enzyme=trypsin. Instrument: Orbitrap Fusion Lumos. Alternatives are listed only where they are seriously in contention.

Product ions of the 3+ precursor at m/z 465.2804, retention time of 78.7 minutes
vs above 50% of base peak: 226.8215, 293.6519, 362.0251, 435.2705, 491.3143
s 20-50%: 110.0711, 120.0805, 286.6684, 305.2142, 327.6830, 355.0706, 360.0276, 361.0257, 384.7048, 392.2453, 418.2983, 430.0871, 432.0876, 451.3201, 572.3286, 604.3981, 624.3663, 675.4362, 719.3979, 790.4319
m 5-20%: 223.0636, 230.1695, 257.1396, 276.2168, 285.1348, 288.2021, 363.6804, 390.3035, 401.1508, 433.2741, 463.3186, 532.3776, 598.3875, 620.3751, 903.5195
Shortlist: {"[+304.2071]-SVLAFHFLR": 0.99}
Modified residues: a TMTpro tag on the N-terminus | Elemental formula: C61[13C]7H105N15[15N]2O14 | Calculated monoisotopic mass: 1392.8202 Da | Precursor mass error: -0.6 ppm | Cleavages seen: 7 of 8 | Order not fixed by the main ion series: L8-R9
Annotated peaks: immonium H at 110.0711; immonium F at 120.0805; internal-FH-CO at 257.1396; internal-FH at 285.1348; y4++ at 286.6684; y2 at 288.2021; tag ion at 305.2142; b1 at 392.2453; y3 at 435.2705; a2 at 463.3186; b2 at 491.3143; y4 at 572.3286; b3 at 604.3981; b4 at 675.4362; y5 at 719.3979; y6 at 790.4319; y7 at 903.5195